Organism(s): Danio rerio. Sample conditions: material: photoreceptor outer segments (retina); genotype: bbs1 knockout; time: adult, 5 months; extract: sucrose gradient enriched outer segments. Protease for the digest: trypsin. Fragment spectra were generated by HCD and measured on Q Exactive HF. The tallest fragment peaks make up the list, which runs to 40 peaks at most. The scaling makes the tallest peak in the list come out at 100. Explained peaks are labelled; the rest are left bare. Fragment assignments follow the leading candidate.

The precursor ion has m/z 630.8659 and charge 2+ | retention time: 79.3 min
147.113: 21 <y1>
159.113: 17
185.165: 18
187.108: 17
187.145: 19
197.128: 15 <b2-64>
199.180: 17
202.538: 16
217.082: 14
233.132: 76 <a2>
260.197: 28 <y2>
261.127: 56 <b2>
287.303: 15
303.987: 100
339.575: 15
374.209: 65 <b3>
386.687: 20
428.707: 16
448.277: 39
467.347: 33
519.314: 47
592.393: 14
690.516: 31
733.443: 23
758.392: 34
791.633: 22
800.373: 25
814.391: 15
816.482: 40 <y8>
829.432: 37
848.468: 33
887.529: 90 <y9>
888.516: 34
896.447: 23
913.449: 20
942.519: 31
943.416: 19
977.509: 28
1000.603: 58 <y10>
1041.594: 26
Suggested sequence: M[Oxidation]LLAGVSDVVLK (fairly high)
Calculated mass: 1259.7159 Da; Mass error: +1.1 ppm; Share of listed intensity explained: 35%; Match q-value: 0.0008; Observed mass: 1259.717 Da
Probably mixed in: VSQNHSFLEDTLASTIK, charge 3, m/z 630.66; its peaks: 187.108 [b2] | 448.277 [y4] | 519.314 [y5] | 733.443 [y7] | 800.373 [b7] | 848.468 [y8] | 913.449 [b8] | 977.509 [y9]